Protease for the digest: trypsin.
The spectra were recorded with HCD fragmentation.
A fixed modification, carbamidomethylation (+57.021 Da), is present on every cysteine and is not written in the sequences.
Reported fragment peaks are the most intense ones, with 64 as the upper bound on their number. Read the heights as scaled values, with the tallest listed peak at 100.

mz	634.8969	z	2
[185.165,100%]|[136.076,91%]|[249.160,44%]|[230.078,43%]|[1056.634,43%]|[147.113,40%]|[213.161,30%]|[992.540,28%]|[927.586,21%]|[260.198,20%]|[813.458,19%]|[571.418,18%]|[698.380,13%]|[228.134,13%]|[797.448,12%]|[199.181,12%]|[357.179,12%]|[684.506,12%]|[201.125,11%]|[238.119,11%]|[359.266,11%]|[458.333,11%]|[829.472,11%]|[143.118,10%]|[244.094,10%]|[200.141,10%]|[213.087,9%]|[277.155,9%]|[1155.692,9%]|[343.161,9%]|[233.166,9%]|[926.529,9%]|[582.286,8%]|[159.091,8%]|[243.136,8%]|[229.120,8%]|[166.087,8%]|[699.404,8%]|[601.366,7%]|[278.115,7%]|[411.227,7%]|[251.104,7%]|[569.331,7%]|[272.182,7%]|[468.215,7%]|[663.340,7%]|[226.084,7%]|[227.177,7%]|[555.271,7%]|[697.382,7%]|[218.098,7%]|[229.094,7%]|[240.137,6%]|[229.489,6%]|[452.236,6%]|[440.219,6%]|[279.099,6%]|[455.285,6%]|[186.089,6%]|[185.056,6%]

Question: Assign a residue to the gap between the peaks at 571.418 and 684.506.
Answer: The gap equals 113.088 and corresponds to leucine or isoleucine (L/I), which has a residue mass of 113.084.

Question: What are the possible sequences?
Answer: IVENEILVVLK [99%]

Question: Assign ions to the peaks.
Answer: y1 (147.113), a2 (185.165), b2 (213.161), y2 (260.198), int. VEN (343.161), int. NEI (357.179), y3 (359.266), y8-H2O^2 (455.285), y4 (458.333), y5 (571.418), y6 (684.506), b6 (698.380), y8 (927.586), y9 (1056.634), y10 (1155.692)

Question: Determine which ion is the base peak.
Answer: Peak m/z 185.165 -> a2: the first 2 residues (IV), charge 1+, minus CO.

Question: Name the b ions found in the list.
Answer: b2 and b6.

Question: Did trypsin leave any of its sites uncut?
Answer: No missed cleavages.

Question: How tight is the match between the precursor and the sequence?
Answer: Against the calculated m/z of 634.8948, the error is +3.2 ppm.